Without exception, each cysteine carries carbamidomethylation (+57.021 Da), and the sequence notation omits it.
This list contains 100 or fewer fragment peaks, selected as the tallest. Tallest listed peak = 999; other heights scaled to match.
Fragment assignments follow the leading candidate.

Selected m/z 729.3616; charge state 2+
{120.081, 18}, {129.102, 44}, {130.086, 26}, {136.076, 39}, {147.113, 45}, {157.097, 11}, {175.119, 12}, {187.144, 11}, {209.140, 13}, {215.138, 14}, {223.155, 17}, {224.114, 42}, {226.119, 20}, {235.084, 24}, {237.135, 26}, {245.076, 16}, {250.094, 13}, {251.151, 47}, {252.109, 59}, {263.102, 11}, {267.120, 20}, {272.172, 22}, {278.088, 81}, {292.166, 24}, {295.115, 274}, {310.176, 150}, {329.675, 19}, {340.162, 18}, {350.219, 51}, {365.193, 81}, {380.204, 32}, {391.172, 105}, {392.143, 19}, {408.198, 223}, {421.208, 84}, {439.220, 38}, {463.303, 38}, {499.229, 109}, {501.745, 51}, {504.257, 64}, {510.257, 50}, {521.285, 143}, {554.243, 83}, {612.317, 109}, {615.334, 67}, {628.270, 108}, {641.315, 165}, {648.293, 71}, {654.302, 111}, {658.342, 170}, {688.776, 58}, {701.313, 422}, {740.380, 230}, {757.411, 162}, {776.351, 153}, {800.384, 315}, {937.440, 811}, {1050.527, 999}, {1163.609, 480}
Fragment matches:
120.081: Imm-F
129.102: y1-H2O
130.086: y1-NH3
136.076: Imm-Y
147.113: y1
209.140: HV-CO internal
223.155: HL-CO internal
237.135: HV internal
245.076: DE internal
251.151: HL internal
263.102: FD internal
267.120: a2
278.088: b2-NH3
292.166: y2-H2O
295.115: b2
310.176: y2
329.675: b5 2+
350.219: LHV internal
380.204: a3
391.172: b3-NH3
392.143: FDE internal
408.198: b3
421.208: y3-H2O
439.220: y3
463.303: LLHV internal
499.229: HVFD internal
501.745: b8-NH3 2+
504.257: b4-NH3
510.257: b8 2+
521.285: b4
554.243: y4
641.315: b5-NH3
658.342: b5
701.313: y5
740.380: b6-NH3
757.411: b6
800.384: y6
937.440: y7
1050.527: y8
1163.609: y9
Match: [+43.0058]-NHLLHVFDEYK (prob. 85%)
Mods: carbamylation on the N-terminus
Molecular formula: C67H96N18O19
Matched intensity: 85%
Bonds covered: 9 of 10
Measured neutral mass: 1456.709 Da

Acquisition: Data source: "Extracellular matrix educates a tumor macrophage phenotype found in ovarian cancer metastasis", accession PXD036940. Sample origin: Homo sapiens. Sample details: clinical group: ovarian cancer metastasis; extract: ECM enrichment, urea solubilization, trypsin digest. Proteins were cut into peptides with trypsin. Instrument | Q Exactive.